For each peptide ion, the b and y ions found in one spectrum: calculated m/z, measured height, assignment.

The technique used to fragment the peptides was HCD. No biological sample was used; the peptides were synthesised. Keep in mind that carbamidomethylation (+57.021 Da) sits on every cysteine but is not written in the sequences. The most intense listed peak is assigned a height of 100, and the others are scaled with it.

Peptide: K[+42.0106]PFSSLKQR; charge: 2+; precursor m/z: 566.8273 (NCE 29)
m/z 175.119 (I 12) = y1
m/z 268.166 (I 15) = b2
m/z 303.178 (I 6) = y2
m/z 359.714 (I 2) = y6^2
m/z 415.234 (I 25) = b3
m/z 431.272 (I 8) = y3
m/z 433.248 (I 24) = y7^2
m/z 481.775 (I 100) = y8^2
m/z 502.266 (I 2) = b4
m/z 544.357 (I 7) = y4
m/z 631.389 (I 16) = y5
m/z 702.382 (I 1) = b6
m/z 718.421 (I 41) = y6
m/z 865.489 (I 47) = y7
m/z 958.536 (I 1) = b8
m/z 962.542 (I 61) = y8

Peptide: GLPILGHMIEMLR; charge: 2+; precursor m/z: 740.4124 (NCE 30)
m/z 171.113 (I 1) = b2
m/z 175.119 (I 4) = y1
m/z 268.166 (I 10) = b3
m/z 381.250 (I 10) = b4
m/z 419.243 (I 3) = y3
m/z 465.238 (I 4) = y7^2
m/z 493.749 (I 3) = y8^2
m/z 494.334 (I 4) = b5
m/z 548.286 (I 3) = y4
m/z 550.291 (I 14) = y9^2
m/z 551.355 (I 1) = b6
m/z 606.833 (I 3) = y10^2
m/z 655.360 (I 100) = y11^2
m/z 661.370 (I 5) = y5
m/z 688.414 (I 2) = b7
m/z 711.902 (I 2) = y12^2
m/z 792.411 (I 9) = y6
m/z 819.455 (I 1) = b8
m/z 929.470 (I 10) = y7
m/z 986.491 (I 33) = y8
m/z 1099.575 (I 17) = y9
m/z 1212.659 (I 4) = y10
m/z 1309.712 (I 5) = y11

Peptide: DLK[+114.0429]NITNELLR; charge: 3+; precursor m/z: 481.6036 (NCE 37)
m/z 175.119 (I 34) = y1
m/z 229.118 (I 9) = b2
m/z 288.203 (I 29) = y2
m/z 401.287 (I 40) = y3
m/z 471.256 (I 20) = b3
m/z 530.330 (I 33) = y4
m/z 585.299 (I 11) = b4
m/z 644.373 (I 100) = y5
m/z 698.383 (I 8) = b5
m/z 745.420 (I 57) = y6
m/z 858.504 (I 11) = y7
m/z 972.547 (I 9) = y8

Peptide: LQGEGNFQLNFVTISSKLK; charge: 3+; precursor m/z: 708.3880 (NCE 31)
m/z 147.113 (I 17) = y1
m/z 242.150 (I 70) = b2
m/z 260.197 (I 10) = y2
m/z 299.171 (I 11) = b3
m/z 388.292 (I 6) = y3
m/z 388.747 (I 5) = y7^2
m/z 428.214 (I 8) = b4
m/z 438.282 (I 5) = y8^2
m/z 475.324 (I 13) = y4
m/z 511.816 (I 5) = y9^2
m/z 562.356 (I 54) = y5
m/z 568.837 (I 5) = y10^2
m/z 599.278 (I 14) = b6
m/z 675.440 (I 25) = y6
m/z 689.409 (I 4) = y12^2
m/z 746.347 (I 14) = b7
m/z 762.943 (I 9) = y13^2
m/z 776.488 (I 100) = y7
m/z 819.964 (I 4) = y14^2
m/z 848.475 (I 22) = y15^2
m/z 874.405 (I 15) = b8
m/z 875.556 (I 46) = y8
m/z 912.996 (I 5) = y16^2
m/z 932.484 (I 18) = b17^2
m/z 941.507 (I 89) = y17^2
m/z 987.489 (I 7) = b9
m/z 1005.536 (I 5) = y18^2
m/z 1022.624 (I 27) = y9
m/z 1101.532 (I 8) = b10
m/z 1136.667 (I 43) = y10
m/z 1248.601 (I 4) = b11
m/z 1249.751 (I 24) = y11
m/z 1377.810 (I 9) = y12